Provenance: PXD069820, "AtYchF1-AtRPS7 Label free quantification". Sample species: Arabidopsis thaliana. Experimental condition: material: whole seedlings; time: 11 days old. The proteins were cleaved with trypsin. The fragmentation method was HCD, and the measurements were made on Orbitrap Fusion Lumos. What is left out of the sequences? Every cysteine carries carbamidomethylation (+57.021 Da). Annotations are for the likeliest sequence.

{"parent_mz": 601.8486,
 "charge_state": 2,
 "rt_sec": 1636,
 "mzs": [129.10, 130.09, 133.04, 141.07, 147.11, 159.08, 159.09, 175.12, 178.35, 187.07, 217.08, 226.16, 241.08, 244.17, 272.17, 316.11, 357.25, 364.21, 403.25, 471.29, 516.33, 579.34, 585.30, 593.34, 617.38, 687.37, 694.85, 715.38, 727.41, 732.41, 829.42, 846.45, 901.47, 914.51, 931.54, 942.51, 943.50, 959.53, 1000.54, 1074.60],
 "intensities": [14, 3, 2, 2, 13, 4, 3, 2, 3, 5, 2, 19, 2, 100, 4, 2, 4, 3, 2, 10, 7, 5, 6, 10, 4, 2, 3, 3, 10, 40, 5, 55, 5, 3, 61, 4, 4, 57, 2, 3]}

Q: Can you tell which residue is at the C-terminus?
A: Lysine [K].

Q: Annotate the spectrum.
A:
y1+ 147.11
y2+ 244.17
y3+ 357.25
y4+ 471.29
y6+ 687.37
b3+ 403.25
b4+ 516.33
b5+ 617.38
b6+ 732.41
b7+ 846.45
b8+ 959.53
y1-H2O+ 129.10
y1-NH3+ 130.09
y2-H2O+ 226.16
b6-NH3+ 715.38
b7-NH3+ 829.42
b8-NH3+ 942.51
a8+ 931.54
parent-NH3++ 593.34
int TD 217.08

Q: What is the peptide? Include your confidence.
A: RVFITDNLPK
How sure: confident, 99%

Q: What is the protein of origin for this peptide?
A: Oxalate--CoA ligase (AAE3, Q9SMT7), residues 486 to 495 (other genes whose proteins hold it: 2).

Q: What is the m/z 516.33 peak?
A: For m/z 516.33, the assignment is b4+: the first 4 residues (RVFI), charge 1+.

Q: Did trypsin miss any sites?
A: It contains 1, located after R1.

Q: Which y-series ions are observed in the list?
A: y1, y2, y3, y4 and y6.